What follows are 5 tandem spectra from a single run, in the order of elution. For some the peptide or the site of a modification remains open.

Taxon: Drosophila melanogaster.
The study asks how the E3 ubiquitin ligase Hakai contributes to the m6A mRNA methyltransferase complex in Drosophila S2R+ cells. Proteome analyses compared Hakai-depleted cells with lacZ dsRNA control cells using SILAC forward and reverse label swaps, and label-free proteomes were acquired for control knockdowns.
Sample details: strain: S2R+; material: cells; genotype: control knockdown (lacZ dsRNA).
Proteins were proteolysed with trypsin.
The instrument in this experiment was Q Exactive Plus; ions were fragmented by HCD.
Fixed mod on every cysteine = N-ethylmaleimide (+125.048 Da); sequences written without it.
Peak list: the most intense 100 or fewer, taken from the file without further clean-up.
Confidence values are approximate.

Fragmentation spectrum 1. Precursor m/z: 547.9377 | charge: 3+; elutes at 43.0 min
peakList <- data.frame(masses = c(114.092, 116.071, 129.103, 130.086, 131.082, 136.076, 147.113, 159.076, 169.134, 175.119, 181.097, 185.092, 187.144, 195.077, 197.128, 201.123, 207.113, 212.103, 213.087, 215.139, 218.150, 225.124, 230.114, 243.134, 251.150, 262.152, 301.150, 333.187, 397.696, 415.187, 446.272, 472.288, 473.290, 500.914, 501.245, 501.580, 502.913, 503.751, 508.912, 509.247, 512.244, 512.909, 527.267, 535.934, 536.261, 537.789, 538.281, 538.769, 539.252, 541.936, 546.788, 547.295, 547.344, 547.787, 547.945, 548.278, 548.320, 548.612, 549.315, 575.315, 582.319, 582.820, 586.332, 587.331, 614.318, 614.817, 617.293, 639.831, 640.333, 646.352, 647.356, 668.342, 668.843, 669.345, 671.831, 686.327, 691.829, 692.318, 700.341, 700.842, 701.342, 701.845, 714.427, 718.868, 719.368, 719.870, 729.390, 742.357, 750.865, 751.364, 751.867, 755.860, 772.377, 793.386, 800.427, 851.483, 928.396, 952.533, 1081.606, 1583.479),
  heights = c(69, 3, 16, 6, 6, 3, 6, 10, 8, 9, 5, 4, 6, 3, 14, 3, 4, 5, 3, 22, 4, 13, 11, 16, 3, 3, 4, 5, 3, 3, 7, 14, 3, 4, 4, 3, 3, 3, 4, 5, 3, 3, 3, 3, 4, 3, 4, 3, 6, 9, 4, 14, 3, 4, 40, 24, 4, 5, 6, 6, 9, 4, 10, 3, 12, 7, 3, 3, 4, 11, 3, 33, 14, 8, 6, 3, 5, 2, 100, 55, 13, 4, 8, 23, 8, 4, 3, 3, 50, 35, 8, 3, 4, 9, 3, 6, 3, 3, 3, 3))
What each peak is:
y1 +R: 175.119
y4 +PSL: 472.288
y5 +N: 586.332
y6 +K: 714.427
y7 +H: 851.483
y8 +T: 952.533
y10^2 +M[Oxidation]Q: 614.318
y11^2 +D: 671.831
y12^2 +G: 700.341
y13^2 +T: 750.865
y13^3: 500.914
b2 +[Acetyl]-VT: 243.134
b4 +GD: 415.187
y10-CH4SO^2: 582.319
y11-CH4SO^2: 639.831
y12-CH4SO^2: 668.342
y12-NH3^2: 691.829
y13-CH4SO^2: 718.868
y13-NH3^2: 742.357
b2-H2O: 225.124
a1: 114.092
a2: 215.139
p-H2O^3: 541.936
int. TG-CO: 131.082
int. TG: 159.076
int. PS: 185.092
int. SL: 201.123
int. NP: 212.103
int. QT: 230.114
y4 M+1: 473.290
y13^3 M+1: 501.245
y13^3 M+2: 501.580
y10-CH4SO^2 M+1: 582.820
y5 M+1: 587.331
y10^2 M+1: 614.817
y11-CH4SO^2 M+1: 640.333
y12-CH4SO^2 M+1: 668.843
y12-CH4SO^2 M+2: 669.345
y12^2 M+1: 700.842
y12^2 M+2: 701.342
y12^2 M+3: 701.845
y13-CH4SO^2 M+1: 719.368
y13-CH4SO^2 M+2: 719.870
y13^2 M+1: 751.364
y13^2 M+2: 751.867
Best match: [Acetyl]-VTGDM[Oxidation]QTHKNPSLR [likely, 80%]

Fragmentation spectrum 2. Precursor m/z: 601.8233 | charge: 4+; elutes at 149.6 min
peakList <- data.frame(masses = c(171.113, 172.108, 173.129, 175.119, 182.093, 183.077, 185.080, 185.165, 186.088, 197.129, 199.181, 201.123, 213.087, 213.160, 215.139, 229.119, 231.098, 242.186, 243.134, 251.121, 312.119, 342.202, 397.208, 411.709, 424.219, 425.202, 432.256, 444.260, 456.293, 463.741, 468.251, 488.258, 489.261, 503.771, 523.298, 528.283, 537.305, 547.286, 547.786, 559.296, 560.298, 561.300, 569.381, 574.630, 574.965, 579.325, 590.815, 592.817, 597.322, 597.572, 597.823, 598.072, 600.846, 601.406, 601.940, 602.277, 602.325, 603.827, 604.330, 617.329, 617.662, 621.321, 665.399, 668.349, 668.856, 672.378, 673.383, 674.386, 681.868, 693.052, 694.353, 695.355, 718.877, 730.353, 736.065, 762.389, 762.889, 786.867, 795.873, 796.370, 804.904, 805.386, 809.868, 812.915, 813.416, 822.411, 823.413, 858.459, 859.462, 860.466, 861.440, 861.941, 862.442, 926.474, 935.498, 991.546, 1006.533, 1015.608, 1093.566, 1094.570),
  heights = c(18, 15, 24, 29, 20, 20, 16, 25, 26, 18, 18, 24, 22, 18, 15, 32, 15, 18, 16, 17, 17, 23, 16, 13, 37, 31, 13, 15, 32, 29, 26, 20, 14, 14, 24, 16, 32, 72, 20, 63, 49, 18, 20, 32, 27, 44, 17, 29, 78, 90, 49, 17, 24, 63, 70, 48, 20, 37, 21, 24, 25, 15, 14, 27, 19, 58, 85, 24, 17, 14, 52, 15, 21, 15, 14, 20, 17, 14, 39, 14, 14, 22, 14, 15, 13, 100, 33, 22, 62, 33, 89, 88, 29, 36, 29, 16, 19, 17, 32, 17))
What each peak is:
y3 +REK: 432.256
y4 +F: 579.325
y5 +D: 694.353
y6 +Q: 822.411
y6^2: 411.709
y7 +I: 935.498
y7^2: 468.251
y8 +A: 1006.533
y8^2: 503.771
y9 +S: 1093.566
y9^2: 547.286
y10^2 +I: 603.827
y11^2 +Q[Deamidated]: 668.349
y12^2 +T: 718.877
y13^2 +S: 762.389
y14^2 +T: 812.915
y15^2 +P: 861.440
y15^3: 574.630
y16^3 +K: 617.329
y6-NH3: 805.386
b2-H2O: 182.093
b2-NH3: 183.077
b3-NH3: 312.119
b4-H2O: 424.219
b4-NH3: 425.202
b5-H2O: 537.305
b6-H2O: 665.399
b11-H2O^2: 590.815
a2: 172.108
p-H2O^4: 597.322
p-NH3^4: 597.572
int. IS-CO: 173.129
int. IS: 201.123
int. TQ[Deamidated]-H2O: 213.087
int. EL-CO: 215.139
int. TQ[Deamidated]: 231.098
int. LK: 242.186
int. EL: 243.134
y9^2 M+1: 547.786
y15^3 M+1: 574.965
p-NH3^4 M+1: 597.823
p-NH3^4 M+2: 598.072
y10^2 M+1: 604.330
y16^3 M+1: 617.662
y11^2 M+1: 668.856
y5 M+1: 695.355
y13^2 M+1: 762.889
y14^2 M+1: 813.416
y6 M+1: 823.413
y15^2 M+1: 861.941
y15^2 M+2: 862.442
y9 M+1: 1094.570
Best match: QAELLKPTSTQ[Deamidated]ISAIQDFREK [confident, 99%]
Chemical formula: C105H174N28O36; Calculated monoisotopic mass: 2403.2646 Da; Species: Drosophila melanogaster

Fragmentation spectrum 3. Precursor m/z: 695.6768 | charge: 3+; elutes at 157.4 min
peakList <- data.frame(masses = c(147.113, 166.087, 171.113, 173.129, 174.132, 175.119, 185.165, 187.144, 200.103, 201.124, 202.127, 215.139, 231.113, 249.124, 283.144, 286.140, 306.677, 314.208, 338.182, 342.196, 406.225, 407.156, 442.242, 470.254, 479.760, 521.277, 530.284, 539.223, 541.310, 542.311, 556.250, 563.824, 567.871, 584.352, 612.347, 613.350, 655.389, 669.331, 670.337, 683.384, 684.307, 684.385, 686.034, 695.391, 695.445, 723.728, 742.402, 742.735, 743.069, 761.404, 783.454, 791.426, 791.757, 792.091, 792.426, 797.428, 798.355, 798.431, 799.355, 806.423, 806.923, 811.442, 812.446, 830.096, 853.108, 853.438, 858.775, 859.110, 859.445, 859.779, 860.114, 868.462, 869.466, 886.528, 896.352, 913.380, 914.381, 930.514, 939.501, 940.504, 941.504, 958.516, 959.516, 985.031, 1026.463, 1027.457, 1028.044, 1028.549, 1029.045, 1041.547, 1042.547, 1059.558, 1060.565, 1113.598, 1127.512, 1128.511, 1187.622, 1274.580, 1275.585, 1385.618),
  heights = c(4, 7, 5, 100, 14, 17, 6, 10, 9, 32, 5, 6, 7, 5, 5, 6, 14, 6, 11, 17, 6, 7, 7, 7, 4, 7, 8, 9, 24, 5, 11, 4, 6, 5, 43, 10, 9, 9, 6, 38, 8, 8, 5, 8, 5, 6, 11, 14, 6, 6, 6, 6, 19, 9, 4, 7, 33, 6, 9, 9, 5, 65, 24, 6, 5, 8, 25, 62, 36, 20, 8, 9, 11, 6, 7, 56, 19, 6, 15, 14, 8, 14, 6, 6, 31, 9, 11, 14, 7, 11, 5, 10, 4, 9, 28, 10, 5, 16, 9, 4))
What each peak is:
y1 +R: 175.119
y2 +Y: 338.182
y3 +W[Dioxidation]: 556.250
y4 +Q: 684.307
y5 +N: 798.355
y6 +D: 913.380
y7 +L: 1026.463
y8 +T: 1127.512
y9 +F: 1274.580
b4: 442.242
b5 +V: 541.310
b6 +A: 612.347
b6^2: 306.677
b7 +A: 683.384
b7^2: 342.196
b8 +Q: 811.442
b8^2: 406.225
b9 +F: 958.516
b9^2: 479.760
b10 +T: 1059.558
b10^2: 530.284
y3-NH3: 539.223
y6-NH3: 896.352
y10-NH3: 1385.618
b10-H2O: 1041.547
b10-H2O^2: 521.277
a6: 584.352
a7: 655.389
a9: 930.514
int. VA: 171.113
int. TL-CO: 187.144
int. AQ: 200.103
int. TL: 215.139
int. FT-H2O: 231.113
int. FT: 249.124
int. GDL: 286.140
b5 M+1: 542.311
b6 M+1: 613.350
b7 M+1: 684.385
y5 M+1: 799.355
b8 M+1: 812.446
y6 M+1: 914.381
b9 M+1: 959.516
b10-H2O M+1: 1042.547
b10 M+1: 1060.565
y8 M+1: 1128.511
y9 M+1: 1275.585
Best match: RGDLVAAQFTLDNQW[Dioxidation]YR [probable, 90%]
Chemical formula: C92H137N27O29; Calculated monoisotopic mass: 2084.0076 Da; Species: Drosophila melanogaster

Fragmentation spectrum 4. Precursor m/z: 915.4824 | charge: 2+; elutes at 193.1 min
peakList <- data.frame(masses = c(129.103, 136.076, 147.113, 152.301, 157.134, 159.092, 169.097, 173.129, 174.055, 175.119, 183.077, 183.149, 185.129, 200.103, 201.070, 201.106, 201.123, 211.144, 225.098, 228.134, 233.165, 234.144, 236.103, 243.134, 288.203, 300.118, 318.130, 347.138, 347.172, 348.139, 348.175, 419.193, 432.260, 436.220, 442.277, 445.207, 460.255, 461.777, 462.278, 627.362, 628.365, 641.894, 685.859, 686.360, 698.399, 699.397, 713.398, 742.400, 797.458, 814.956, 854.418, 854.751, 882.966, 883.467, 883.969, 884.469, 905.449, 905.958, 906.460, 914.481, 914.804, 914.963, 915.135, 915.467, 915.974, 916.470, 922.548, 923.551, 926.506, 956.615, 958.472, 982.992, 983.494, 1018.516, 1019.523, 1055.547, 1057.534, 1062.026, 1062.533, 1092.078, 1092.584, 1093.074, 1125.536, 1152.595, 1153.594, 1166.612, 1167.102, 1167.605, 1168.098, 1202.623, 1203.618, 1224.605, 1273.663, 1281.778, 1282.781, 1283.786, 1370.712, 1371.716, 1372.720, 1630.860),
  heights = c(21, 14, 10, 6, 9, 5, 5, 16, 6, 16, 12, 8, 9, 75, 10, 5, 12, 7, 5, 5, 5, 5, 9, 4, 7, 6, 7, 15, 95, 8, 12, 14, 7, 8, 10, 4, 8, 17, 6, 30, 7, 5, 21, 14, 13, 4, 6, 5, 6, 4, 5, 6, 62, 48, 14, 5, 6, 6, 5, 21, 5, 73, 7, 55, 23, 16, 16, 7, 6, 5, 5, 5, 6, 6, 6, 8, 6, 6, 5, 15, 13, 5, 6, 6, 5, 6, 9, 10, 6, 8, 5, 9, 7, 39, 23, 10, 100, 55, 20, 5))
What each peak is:
y1 +K: 147.113
y5: 627.362
y6 +A: 698.399
y8 +Q[Deamidated]V: 926.506
y9 +E: 1055.547
y10 +F: 1202.623
y11 +A: 1273.663
y12 +P: 1370.712
y12^2: 685.859
y13^2 +L: 742.400
y14 +F: 1630.860
b2 +AQ: 200.103
b3 +F: 347.172
b4 +L: 460.255
y1-H2O: 129.103
b2-NH3: 183.077
a4: 432.260
int. PA: 169.097
int. LP-CO: 183.149
int. LP: 211.144
int. PAFE: 445.207
b2 M+1: 201.106
b3 M+1: 348.175
y5 M+1: 628.365
y12^2 M+1: 686.360
y6 M+1: 699.397
y10 M+1: 1203.618
y12 M+1: 1371.716
y12 M+2: 1372.720
Best match: AQFLPAFEQ[Deamidated]VAPHFVK [confident, 99%]
Chemical formula: C89H128N20O22; Calculated monoisotopic mass: 1828.9512 Da; Species: Drosophila melanogaster

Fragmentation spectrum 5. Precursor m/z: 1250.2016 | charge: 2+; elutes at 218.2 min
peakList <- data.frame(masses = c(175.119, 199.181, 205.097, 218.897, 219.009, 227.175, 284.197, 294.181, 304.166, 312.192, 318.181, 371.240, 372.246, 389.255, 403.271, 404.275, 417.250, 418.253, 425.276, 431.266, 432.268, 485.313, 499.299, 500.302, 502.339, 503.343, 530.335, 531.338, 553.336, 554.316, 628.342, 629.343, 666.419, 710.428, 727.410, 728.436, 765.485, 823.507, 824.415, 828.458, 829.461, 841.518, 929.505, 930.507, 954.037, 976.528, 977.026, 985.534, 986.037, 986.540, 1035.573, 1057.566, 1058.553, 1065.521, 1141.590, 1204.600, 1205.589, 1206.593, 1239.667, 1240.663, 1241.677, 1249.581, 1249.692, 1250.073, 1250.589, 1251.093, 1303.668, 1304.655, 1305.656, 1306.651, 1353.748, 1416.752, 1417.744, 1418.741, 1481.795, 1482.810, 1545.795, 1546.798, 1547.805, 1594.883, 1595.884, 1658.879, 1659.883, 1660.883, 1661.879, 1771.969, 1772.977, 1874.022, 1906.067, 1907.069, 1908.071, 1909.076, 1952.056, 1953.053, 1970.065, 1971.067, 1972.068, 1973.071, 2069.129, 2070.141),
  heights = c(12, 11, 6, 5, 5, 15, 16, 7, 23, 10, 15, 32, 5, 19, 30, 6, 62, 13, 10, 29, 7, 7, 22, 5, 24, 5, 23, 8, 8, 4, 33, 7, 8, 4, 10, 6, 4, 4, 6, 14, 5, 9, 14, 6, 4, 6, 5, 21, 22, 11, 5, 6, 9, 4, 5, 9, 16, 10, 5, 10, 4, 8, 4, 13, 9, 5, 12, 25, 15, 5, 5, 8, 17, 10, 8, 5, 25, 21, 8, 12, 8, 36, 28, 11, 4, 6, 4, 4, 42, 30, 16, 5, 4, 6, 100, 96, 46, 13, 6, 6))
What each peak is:
y1 +R: 175.119
y3 +PV: 371.240
y4 +Q: 499.299
y5 +E: 628.342
y6 +V: 727.410
y7 +T: 828.458
y8 +T: 929.505
y9 +Q[Deamidated]: 1058.553
y10 +M[Oxidation]: 1205.589
y11 +V: 1304.655
y12 +I: 1417.744
y13 +Q: 1545.795
y14 +L: 1658.879
y15 +I: 1771.969
y17 +PT: 1970.065
y17^2: 985.534
y18 +V: 2069.129
b2 +II: 227.175
b3 +G: 284.197
b4 +F: 431.266
b5 +V: 530.335
b7 +PT: 728.436
b8 +I: 841.518
y10-CH4SO: 1141.590
y13-CH4SO: 1481.795
y14-CH4SO: 1594.883
y17-CH4SO: 1906.067
y17-H2O: 1952.056
y17-NH3: 1953.053
y17-H2O^2: 976.528
b7-H2O: 710.428
b8-H2O: 823.507
a2: 199.181
a4: 403.271
a5: 502.339
int. GF: 205.097
int. PTI-H2O: 294.181
int. GFV: 304.166
int. PTI: 312.192
int. IGF: 318.181
int. IGFV: 417.250
int. PTIL: 425.276
int. PTILQ: 553.336
int. PTILQI: 666.419
y3 M+1: 372.246
a4 M+1: 404.275
int. IGFV M+1: 418.253
b4 M+1: 432.268
y4 M+1: 500.302
a5 M+1: 503.343
b5 M+1: 531.338
y5 M+1: 629.343
y7 M+1: 829.461
y8 M+1: 930.507
y17-H2O^2 M+1: 977.026
y17^2 M+1: 986.037
y17^2 M+2: 986.540
y10 M+1: 1206.593
y11 M+1: 1305.656
y11 M+2: 1306.651
y12 M+1: 1418.741
y13-CH4SO M+1: 1482.810
y13 M+1: 1546.798
y13 M+2: 1547.805
y14-CH4SO M+1: 1595.884
y14 M+1: 1659.883
y14 M+2: 1660.883
y14 M+3: 1661.879
y15 M+1: 1772.977
y17-CH4SO M+1: 1907.069
y17-CH4SO M+2: 1908.071
y17-CH4SO M+3: 1909.076
y17 M+1: 1971.067
y17 M+2: 1972.068
y17 M+3: 1973.071
y18 M+1: 2070.141
Best match: IIGFVPTILQIVM[Oxidation]Q[Deamidated]TTVEQPVR [probable, 90%]
Chemical formula: C114H191N27O33S; Calculated monoisotopic mass: 2498.3818 Da; Species: Drosophila melanogaster